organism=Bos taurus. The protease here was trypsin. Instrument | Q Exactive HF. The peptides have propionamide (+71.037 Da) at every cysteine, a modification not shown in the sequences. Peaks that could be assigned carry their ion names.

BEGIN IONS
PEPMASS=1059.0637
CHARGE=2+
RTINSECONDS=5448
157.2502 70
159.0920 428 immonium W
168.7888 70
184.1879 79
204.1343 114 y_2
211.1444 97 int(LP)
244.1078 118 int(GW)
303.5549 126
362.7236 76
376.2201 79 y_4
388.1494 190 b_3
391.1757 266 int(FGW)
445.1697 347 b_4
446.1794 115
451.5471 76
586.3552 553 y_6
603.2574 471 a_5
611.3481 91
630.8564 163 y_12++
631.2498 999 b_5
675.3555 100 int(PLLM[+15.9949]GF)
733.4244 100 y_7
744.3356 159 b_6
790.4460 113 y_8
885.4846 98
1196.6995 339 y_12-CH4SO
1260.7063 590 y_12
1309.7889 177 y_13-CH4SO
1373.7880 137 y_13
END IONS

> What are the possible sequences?
[-17.0265]-QEFGWILPLLM[+15.9949]GFPLTAGK [secure, 99%]

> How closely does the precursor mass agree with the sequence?
With a calculated m/z of 1059.0606, the error comes to +2.9 ppm.

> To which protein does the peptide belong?
Carboxylic ester hydrolase (BREH1, Q5MYB8), residues 352 to 370.

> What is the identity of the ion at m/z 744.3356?
That's b_6 at m/z 744.3356, in other words the first 6 residues (QEFGWI), charge 1+.

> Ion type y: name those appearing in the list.
y2, y4, y6, y7, y8, y12 and y13.